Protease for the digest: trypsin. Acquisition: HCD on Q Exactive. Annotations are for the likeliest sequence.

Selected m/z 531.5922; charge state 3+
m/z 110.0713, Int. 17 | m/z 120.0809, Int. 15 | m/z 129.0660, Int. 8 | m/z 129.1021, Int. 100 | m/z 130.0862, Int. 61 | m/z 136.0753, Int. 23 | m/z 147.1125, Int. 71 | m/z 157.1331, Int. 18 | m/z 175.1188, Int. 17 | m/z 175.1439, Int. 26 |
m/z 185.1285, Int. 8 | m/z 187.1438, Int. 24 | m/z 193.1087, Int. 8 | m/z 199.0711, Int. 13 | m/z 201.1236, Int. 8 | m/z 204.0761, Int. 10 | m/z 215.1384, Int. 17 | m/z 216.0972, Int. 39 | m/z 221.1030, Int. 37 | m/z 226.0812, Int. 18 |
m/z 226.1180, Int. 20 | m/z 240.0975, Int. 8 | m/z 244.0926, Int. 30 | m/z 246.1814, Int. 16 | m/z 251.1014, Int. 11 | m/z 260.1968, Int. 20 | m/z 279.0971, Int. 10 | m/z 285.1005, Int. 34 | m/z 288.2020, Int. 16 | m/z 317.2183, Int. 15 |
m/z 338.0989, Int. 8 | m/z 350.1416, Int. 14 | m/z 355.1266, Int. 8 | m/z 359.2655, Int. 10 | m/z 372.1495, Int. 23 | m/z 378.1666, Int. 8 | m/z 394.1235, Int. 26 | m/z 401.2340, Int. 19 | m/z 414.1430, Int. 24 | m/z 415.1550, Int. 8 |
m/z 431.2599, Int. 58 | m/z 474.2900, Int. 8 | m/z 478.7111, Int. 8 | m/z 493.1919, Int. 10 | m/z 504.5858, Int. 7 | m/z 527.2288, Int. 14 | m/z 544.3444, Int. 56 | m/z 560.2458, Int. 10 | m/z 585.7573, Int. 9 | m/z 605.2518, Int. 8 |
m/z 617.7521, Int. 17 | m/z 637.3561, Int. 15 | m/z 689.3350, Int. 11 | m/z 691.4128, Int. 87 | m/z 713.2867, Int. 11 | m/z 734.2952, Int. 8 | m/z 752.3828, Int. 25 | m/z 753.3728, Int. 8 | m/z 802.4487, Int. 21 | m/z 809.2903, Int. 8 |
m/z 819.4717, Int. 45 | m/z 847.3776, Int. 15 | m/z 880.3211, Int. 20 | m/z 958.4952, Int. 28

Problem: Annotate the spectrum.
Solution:
y1-H2O: 129.1021
y1: 147.1125
y1-NH3: 130.0862
b2-CH4SO: 221.1030
b2: 285.1005
internal DYD: 394.1235
y6: 752.3828
b3: 414.1430
Y immonium: 136.0753
y2: 260.1968
b10 2+: 617.7521
H immonium: 110.0713
y5: 637.3561
b4: 527.2288
b6: 713.2867
y3: 359.2655
b9 2+: 560.2458
internal DYDV: 493.1919
internal YDV: 378.1666
y4: 474.2900
b8 2+: 478.7111

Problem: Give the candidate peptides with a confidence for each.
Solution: M(+15.99)HELADKDYDVIK (99%)

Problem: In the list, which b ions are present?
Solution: b2, b3, b4, b6, b8, b9 and b10.

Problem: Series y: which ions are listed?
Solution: y1, y2, y3, y4, y5 and y6.

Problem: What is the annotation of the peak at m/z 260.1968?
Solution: m/z 260.1968 = y2; the last 2 residues (IK), charge 1+.

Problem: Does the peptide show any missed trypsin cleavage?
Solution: 1 found, after K7.